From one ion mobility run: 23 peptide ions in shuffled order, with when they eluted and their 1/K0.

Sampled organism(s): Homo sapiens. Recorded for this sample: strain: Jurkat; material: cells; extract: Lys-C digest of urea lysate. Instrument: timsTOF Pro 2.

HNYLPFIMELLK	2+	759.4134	49.1	1.003
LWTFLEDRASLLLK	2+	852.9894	45.0	1.125
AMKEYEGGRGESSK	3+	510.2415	12.3	0.767
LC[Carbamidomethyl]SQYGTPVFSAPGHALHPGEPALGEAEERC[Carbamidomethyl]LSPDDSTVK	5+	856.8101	32.9	1.027
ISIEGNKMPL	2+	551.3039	33.2	0.822
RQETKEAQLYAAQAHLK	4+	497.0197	21.2	0.811
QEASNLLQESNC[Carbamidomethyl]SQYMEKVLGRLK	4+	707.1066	41.7	0.831
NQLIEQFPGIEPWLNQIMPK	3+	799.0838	53.5	0.914
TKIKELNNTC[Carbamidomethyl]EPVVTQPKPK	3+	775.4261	20.5	0.986
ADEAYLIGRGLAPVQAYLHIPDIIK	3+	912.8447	47.6	1.132
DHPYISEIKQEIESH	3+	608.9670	32.1	0.876
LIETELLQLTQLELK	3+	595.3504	49.5	0.838
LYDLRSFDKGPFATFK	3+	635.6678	38.3	0.854
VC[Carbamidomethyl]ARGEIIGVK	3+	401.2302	22.1	0.761
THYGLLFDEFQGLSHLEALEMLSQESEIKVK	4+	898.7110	49.1	1.092
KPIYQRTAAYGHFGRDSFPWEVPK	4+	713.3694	30.8	0.938
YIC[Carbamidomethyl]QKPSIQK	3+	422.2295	18.0	0.748
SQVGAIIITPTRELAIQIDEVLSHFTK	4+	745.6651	56.4	0.953
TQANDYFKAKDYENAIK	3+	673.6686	27.0	0.911
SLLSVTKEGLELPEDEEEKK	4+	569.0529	30.5	0.852
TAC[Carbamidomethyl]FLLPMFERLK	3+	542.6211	44.1	0.813
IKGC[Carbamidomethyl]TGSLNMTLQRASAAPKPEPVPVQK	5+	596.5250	26.9	0.942
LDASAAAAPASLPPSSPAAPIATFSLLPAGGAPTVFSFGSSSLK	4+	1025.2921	53.4	1.218